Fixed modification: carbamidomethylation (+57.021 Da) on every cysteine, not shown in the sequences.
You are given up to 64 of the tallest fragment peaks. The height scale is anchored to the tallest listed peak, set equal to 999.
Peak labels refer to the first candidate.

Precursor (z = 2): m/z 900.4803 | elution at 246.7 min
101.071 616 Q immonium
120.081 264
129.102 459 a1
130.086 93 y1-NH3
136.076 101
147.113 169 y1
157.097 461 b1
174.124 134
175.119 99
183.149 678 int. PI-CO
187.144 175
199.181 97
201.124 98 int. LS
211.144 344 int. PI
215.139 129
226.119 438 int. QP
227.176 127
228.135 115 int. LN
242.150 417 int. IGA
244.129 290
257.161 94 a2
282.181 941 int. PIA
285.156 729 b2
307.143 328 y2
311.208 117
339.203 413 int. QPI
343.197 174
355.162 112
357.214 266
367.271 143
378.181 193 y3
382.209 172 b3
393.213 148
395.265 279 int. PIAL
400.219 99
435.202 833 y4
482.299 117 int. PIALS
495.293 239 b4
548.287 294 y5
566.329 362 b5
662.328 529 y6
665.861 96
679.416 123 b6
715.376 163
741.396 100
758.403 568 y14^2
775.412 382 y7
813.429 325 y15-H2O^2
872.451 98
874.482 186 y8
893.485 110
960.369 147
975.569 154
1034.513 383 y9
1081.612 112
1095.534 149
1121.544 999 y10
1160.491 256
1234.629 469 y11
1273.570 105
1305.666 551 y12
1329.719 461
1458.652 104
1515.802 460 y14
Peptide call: [Carbamyl]-LQPIALSCVLNIGACK
Confidence: confident, 99%
Modified residues: carbamylation on the N-terminus
Calculated mass: 1798.9434 Da
Explained intensity: 75%
From protein: Peptidyl-prolyl cis-trans isomerase D (PPID, Q08752)
Protein positions: 268-283
Taxon: Homo sapiens

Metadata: In terms of species, the sample is from Homo sapiens. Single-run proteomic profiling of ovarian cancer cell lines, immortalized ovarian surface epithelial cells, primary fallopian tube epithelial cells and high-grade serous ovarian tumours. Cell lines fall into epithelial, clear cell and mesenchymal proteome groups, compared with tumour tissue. The sample: material: cell line; strain: SNU119. Protease used: trypsin. Fragmentation used: HCD.